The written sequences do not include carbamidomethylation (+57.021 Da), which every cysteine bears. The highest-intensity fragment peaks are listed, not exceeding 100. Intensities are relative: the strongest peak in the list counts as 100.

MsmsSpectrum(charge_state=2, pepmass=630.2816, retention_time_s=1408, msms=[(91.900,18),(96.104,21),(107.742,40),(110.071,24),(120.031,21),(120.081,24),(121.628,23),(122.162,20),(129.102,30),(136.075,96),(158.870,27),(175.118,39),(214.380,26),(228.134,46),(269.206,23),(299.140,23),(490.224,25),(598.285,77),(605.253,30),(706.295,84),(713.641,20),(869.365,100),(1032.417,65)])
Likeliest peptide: AGVYYTDDEAR (99%)
PTMs: none; Calculated monoisotopic mass: 1258.5466 Da; Error: +1.6 ppm; Intensity explained: 54%; Backbone bonds with an ion: 6 of 10; Protein: Beta-lactamase-related domain-containing protein (ASPBRDRAFT_49174, A0A1L9U3N7); Residues: 147-157; Organism: Aspergillus brasiliensis; Measured neutral mass: 1258.549 Da; Stretches of unproven order: A1-V3, D8-A10
Assignments: [(136.075, "imm(Y)"), (175.118, "y1"), (228.134, "b3"), (490.224, "y4"), (605.253, "y5"), (706.295, "y6"), (869.365, "y7"), (1032.417, "y8")]

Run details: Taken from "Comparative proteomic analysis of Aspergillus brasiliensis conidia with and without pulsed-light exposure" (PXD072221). The sample was prepared from Aspergillus brasiliensis CBS 101740. Recorded for this sample: strain: CBS 101740; material: conidia; treatment: untreated control; dose: 0 J/cm2. Digestion enzyme: trypsin. Measured on Q Exactive HF.